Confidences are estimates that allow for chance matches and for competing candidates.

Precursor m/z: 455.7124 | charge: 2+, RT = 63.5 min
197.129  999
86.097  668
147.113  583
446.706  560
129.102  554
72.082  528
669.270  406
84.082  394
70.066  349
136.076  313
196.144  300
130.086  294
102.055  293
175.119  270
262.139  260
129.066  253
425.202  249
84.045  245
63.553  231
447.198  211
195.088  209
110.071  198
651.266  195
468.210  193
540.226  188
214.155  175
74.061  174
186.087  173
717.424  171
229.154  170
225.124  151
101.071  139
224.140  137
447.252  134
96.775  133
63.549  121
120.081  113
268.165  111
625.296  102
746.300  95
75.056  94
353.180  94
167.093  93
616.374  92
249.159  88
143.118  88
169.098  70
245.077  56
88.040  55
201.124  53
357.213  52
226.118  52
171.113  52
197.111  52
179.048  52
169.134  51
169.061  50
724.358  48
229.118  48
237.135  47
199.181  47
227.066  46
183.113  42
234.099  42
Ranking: {"QIEDYDK": "confident, 99%"}
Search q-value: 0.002
Precursor neutral mass: 909.410 Da
Residues whose order the peaks leave open: Q1-I2
Annotation:
197.129  999 (?)
86.097  668 (immonium L/I)
147.113  583 (y1+)
446.706  560 (prec-H2O++)
129.102  554 (y1-H2O+)
72.082  528 (?)
669.270  406 (y5+)
84.082  394 (immonium K-NH3)
70.066  349 (?)
136.076  313 (immonium Y)
196.144  300 (?)
130.086  294 (y1-NH3+)
102.055  293 (immonium E)
175.119  270 (?)
262.139  260 (y2+)
129.066  253 (?)
425.202  249 (y3+)
84.045  245 (immonium E-H2O)
63.553  231 (?)
447.198  211 (prec-NH3++)
195.088  209 (?)
110.071  198 (?)
651.266  195 (y5-H2O+)
468.210  193 (b4-H2O+)
540.226  188 (y4+)
214.155  175 (a2+)
74.061  174 (?)
186.087  173 (?)
717.424  171 (?)
229.154  170 (?)
225.124  151 (b2-NH3+)
101.071  139 (a1+)
224.140  137 (b2-H2O+)
447.252  134 (?)
96.775  133 (?)
63.549  121 (?)
120.081  113 (?)
268.165  111 (?)
625.296  102 (?)
746.300  95 (b6-H2O+)
75.056  94 (?)
353.180  94 (b3-H2O+)
167.093  93 (?)
616.374  92 (?)
249.159  88 (?)
143.118  88 (?)
169.098  70 (?)
245.077  56 (?)
88.040  55 (immonium D)
201.124  53 (?)
357.213  52 (?)
226.118  52 (?)
171.113  52 (?)
197.111  52 (?)
179.048  52 (?)
169.134  51 (?)
169.061  50 (?)
724.358  48 (?)
229.118  48 (?)
237.135  47 (?)
199.181  47 (?)
227.066  46 (?)
183.113  42 (?)
234.099  42 (?)

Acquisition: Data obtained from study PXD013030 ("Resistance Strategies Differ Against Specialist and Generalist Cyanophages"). The sample: organism: Synechococcus; treatment: cyanophage infection. Cleaved with trypsin. Recorded with HCD fragmentation (instrument: Q Exactive).